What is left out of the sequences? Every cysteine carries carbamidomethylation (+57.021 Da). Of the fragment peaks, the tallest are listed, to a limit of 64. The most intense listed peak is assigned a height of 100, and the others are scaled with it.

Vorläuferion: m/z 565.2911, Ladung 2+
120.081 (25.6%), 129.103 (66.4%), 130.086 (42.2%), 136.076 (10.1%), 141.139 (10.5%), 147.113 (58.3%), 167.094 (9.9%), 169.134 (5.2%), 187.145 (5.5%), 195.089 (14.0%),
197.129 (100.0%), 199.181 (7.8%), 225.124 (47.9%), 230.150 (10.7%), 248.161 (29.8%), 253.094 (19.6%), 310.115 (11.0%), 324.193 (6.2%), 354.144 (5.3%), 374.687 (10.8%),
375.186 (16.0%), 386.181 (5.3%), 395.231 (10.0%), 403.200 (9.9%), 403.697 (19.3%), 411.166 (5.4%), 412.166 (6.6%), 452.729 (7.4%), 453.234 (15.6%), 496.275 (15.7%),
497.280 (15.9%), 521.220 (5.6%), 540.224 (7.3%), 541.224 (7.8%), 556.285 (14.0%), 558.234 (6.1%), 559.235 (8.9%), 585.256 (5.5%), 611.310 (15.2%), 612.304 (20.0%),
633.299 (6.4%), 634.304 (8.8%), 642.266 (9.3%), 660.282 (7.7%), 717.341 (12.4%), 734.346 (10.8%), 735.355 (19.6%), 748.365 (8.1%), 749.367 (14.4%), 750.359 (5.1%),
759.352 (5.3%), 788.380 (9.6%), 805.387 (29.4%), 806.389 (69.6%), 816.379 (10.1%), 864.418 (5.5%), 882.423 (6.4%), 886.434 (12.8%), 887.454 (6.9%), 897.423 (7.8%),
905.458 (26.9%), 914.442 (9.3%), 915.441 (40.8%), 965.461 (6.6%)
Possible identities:
- SQFRDTFTK (confidence 0.90)
PTMs: none; Chemical formula: C50H76N14O16; Precursor error: +10.0 ppm; Explained intensity: 33%; Backbone bonds with an ion: 5 of 8; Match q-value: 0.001; Measured neutral mass: 1128.568 Da; Residues the ladder does not order: S1-R4
Explained peaks: imm(F) at 120.081 | y1-H2O at 129.103 | y1-NH3 at 130.086 | y1 at 147.113 | y2-H2O at 230.150 | y2 at 248.161 | y3 at 395.231 | y4 at 496.275 | prec-H2O^2+ at 556.285 | y5 at 611.310 | b5 at 634.304 | b6-H2O at 717.341 | b6 at 735.355 | b7-H2O at 864.418 | b7 at 882.423 | b8-H2O at 965.461

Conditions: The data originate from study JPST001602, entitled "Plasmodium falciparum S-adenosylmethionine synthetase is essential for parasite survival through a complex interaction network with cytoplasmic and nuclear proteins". The study characterises S-adenosylmethionine synthetase (PfSAMS) of Plasmodium falciparum with a conditional knockdown and proximity-dependent biotin identification (BioID). Parasite lines expressing PfSAMS fused to GFP-BirA were biotin-labelled, and biotinylated proteins from schizonts or gametocytes were enriched on streptavidin and compared with controls to define the PfSAMS interaction network. Sample conditions: organism: Plasmodium falciparum; strain: NF54; extract: streptavidin pull-down of biotinylated proteins; method: nanoLC-MS/MS Orbitrap Exploris 480 DDA positive mode. The peptides result from digestion with trypsin. Acquired with HCD fragmentation.